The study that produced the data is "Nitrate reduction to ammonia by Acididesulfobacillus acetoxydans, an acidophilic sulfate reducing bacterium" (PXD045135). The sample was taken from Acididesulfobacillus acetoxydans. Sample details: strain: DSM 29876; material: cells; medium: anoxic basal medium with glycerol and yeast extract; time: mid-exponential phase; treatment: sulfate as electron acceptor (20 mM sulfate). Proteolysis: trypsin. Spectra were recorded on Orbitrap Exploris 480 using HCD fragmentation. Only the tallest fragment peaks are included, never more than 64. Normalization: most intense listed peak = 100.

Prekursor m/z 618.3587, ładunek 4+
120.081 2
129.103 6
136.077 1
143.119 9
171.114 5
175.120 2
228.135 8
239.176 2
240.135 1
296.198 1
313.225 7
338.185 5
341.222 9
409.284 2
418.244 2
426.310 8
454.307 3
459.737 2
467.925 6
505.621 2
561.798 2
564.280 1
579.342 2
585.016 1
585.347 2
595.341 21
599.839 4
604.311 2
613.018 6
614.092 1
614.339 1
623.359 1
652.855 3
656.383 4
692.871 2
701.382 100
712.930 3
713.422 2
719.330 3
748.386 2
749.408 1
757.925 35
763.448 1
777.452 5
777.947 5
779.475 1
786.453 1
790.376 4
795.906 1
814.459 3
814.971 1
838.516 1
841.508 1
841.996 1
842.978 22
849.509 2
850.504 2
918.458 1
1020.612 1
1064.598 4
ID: TRRLSSGEGTSRLILGGIEQLAR [0.90]
PTMs: none | Cleavages seen: 6 of 22
Fragment annotation:
701.382  b13++
757.925  b14++
842.978  b16++
467.925  b13+++
814.459  b15++
692.871  b13-NH3++
713.422  y13++
175.120  y1
505.621  b14+++
614.092  precursor-NH3++++
786.453  y7
749.408  b14-NH3++
614.339  precursor-NH3++++ isotope
Probable co-eluting peptide: GLGLLPDSGLVLRPEYR [z=3] - b2 171.114, b3 228.135, y2 338.185, b4 341.222, b5 454.307, y4 564.280